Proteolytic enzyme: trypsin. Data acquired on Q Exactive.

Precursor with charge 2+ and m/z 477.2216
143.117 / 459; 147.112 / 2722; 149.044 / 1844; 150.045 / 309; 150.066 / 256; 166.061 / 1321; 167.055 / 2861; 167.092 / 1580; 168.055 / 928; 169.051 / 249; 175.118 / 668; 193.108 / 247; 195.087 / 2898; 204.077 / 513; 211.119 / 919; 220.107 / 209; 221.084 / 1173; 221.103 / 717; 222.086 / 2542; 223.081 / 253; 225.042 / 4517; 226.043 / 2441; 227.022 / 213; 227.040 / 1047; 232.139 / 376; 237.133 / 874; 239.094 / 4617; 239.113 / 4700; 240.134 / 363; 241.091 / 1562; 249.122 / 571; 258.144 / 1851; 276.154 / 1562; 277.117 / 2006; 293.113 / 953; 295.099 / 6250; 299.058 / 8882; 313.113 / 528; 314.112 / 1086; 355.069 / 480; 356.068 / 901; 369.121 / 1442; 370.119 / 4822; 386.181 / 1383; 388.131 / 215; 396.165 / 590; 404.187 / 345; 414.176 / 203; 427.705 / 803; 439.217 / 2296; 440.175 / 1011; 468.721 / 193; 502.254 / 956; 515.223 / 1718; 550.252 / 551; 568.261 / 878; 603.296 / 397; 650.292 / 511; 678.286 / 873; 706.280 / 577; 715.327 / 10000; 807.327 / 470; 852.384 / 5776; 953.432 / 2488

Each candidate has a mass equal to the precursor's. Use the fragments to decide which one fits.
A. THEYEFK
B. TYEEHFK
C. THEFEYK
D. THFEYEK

Candidate D. The matched b and y ions number 5 for A, 3 for B, 7 for C and 11 for D.

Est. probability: 99%
Peak identities:
  147.11 y_1
  211.12 a_2
  221.10 b_2-H2O
  239.11 b_2
  258.14 y_2-H2O
  276.15 y_2
  386.18 b_3
  396.17 internal HFE-H2O
  414.18 internal HFE
  439.22 y_3
  515.22 b_4
  550.25 y_4-H2O
  568.26 y_4
  650.29 a_5
  678.29 b_5
  715.33 y_5
  807.33 b_6
  852.38 y_6
  953.43 precursor